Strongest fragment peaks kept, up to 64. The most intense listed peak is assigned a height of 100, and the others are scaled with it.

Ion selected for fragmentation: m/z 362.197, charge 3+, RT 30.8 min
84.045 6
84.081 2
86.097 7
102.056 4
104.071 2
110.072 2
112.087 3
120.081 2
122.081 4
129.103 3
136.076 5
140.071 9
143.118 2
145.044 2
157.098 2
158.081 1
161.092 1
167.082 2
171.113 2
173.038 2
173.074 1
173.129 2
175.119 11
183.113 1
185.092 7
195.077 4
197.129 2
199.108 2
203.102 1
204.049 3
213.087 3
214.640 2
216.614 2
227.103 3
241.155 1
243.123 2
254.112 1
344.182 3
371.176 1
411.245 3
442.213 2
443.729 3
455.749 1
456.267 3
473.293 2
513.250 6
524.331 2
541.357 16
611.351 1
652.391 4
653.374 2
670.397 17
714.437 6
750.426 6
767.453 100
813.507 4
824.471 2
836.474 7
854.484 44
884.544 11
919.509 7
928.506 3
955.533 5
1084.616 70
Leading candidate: ETSPELPRR
Match confidence: 99%
Close rivals: none close
Modifications: none; Formula: C45H77N15O16; Calculated mass: 1083.5673 Da; Intensity explained: 58%; Backbone bonds with an ion: 7 of 8; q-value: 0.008; From protein: TRAF-type zinc finger domain-containing protein 1 (TRAFD1, O14545); Protein positions: 413-421; Protein's organism: Homo sapiens; Neutral mass: 1083.569 Da; Residues whose order the peaks leave open: P7-R8
Marked peaks: Imm-E-H2O = 84.045; Imm-L/I = 86.097; a1 = 102.056; Imm-R-NH3 = 112.087; internal SP-CO = 157.098; internal SP-H2O = 167.082; y1 = 175.119; internal SP = 185.092; internal PE-CO = 199.108; a2 = 203.102; b2-H2O = 213.087; y3²⁺ = 214.640; internal PE = 227.103; y3-NH3 = 411.245; y4-NH3 = 524.331; y4 = 541.357; y5-H2O = 652.391; y5-NH3 = 653.374; y5 = 670.397; y6-NH3 = 750.426; y6 = 767.453; y7-H2O = 836.474; y7 = 854.484; y8 = 955.533

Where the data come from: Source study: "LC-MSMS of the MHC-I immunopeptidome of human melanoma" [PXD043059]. The specimen is from Homo sapiens. Sample details: extract: MHC class I immunoprecipitated peptides. Digestion enzyme: none used. Mass spectrometer: orbitrap.